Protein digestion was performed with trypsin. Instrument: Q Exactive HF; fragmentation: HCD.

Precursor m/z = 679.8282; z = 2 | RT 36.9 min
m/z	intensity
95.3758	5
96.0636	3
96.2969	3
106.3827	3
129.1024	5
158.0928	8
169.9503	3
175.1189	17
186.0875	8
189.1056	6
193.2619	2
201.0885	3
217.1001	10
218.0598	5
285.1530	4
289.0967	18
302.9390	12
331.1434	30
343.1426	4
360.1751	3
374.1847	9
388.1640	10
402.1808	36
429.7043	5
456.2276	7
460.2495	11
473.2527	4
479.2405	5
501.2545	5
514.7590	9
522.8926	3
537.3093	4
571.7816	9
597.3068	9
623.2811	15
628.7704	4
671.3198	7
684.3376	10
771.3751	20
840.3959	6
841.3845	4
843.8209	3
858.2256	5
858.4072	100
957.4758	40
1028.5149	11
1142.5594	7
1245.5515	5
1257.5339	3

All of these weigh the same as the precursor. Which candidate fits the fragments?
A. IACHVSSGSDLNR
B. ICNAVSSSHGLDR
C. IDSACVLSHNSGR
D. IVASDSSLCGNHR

Answer: B

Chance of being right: 0.99
Ions assigned:
158.0928 → y1-NH3
175.1189 → y1
186.0875 → internal NA
189.1056 → a2
217.1001 → b2
218.0598 → internal CN
285.1530 → internal NAV
289.0967 → internal CNA
331.1434 → b3
374.1847 → a4
388.1640 → internal CNAV
402.1808 → b4
429.7043 → y8 2+
460.2495 → y4
473.2527 → a5
479.2405 → y9 2+
501.2545 → b5
514.7590 → y10 2+
571.7816 → y11 2+
597.3068 → y5
623.2811 → y12 2+
671.3198 → p-NH3 2+
684.3376 → y6
771.3751 → y7
840.3959 → y8-H2O
841.3845 → y8-NH3
858.4072 → y8
957.4758 → y9
1028.5149 → y10
1142.5594 → y11
1245.5515 → y12